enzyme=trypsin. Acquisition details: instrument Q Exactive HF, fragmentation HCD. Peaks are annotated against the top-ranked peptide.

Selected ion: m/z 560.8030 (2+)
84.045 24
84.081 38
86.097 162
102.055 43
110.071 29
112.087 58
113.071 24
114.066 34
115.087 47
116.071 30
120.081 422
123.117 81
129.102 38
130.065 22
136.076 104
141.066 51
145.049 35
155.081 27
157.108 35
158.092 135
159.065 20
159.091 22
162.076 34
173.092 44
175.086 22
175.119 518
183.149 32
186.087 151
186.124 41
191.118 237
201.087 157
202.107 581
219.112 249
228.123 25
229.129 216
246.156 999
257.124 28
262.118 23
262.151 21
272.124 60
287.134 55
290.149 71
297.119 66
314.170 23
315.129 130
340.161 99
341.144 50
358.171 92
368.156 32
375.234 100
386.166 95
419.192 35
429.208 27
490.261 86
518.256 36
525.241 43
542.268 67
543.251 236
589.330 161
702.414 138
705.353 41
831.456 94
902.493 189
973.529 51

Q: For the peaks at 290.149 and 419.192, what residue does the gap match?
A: The peaks are 129.043 apart, matching glutamate (E) with residue mass 129.043.

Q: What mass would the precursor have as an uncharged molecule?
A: Result 1119.591 Da; calc: (m/z − 1.00728) × 2.

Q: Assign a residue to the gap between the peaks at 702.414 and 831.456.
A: For a gap of 129.042, the match is glutamate (E), with residue mass 129.043.

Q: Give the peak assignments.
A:
y(1)+: 175.119
y(2)+: 262.151
y(3)+: 375.234
y(4)+: 490.261
y(5)+: 589.330
y(6)+: 702.414
y(7)+: 831.456
y(8)+: 902.493
y(9)+: 973.529
b(2)+: 219.112
b(3)+: 290.149
b(4)+: 419.192
y(1)-H2O+: 157.108
y(1)-NH3+: 158.092
a(2)+: 191.118
int(AAE): 272.124
int(AEI): 314.170
imm E-H2O: 84.045
imm L/I: 86.097
imm E: 102.055
imm R-NH3: 112.087
imm F: 120.081

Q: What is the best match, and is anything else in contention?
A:
1. FAAEIVDISR, 99%

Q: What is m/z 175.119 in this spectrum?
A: The m/z 175.119 peak is y(1)+, meaning the last residue (R), charge 1+.